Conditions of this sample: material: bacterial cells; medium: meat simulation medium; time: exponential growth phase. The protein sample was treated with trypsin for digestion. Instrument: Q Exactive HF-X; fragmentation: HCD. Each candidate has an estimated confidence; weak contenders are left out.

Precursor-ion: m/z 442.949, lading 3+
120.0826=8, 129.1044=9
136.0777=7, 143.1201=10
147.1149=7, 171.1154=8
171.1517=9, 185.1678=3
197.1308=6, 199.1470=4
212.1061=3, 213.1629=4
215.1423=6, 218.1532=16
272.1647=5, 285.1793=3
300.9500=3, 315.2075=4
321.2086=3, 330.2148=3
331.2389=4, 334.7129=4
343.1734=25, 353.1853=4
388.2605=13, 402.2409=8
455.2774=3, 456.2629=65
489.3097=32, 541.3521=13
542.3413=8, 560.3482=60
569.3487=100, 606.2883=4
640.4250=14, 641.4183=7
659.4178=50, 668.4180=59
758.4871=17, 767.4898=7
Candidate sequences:
1. RADILVVATGLAK 99%
Modifications: none; Elemental formula: C59H107N17O17; Explained intensity: 90%; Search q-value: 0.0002; From protein: Bifunctional protein FolD (folD, A0A1D2L758); Protein positions: 201-213; Protein's organism: Brochothrix thermosphacta; Precursor neutral mass: 1325.825 Da; Residues the ladder does not order: R1-D3
Peaks accounted for:
129.1044: y1-H2O
143.1201: internal VA-CO
147.1149: y1
171.1154: internal VA
171.1517: internal VV-CO
185.1678: internal LV-CO
199.1470: internal VV
213.1629: internal LV
218.1532: y2
272.1647: y6-NH3^2
285.1793: b5^2
321.2086: y7-H2O^2
330.2148: y7^2
331.2389: y3
334.7129: b6^2
343.1734: b3
388.2605: y4
456.2629: b4
489.3097: y5
541.3521: a5
542.3413: y6-H2O
560.3482: y6
569.3487: b5
640.4250: a6
659.4178: y7
668.4180: b6
758.4871: y8
767.4898: b7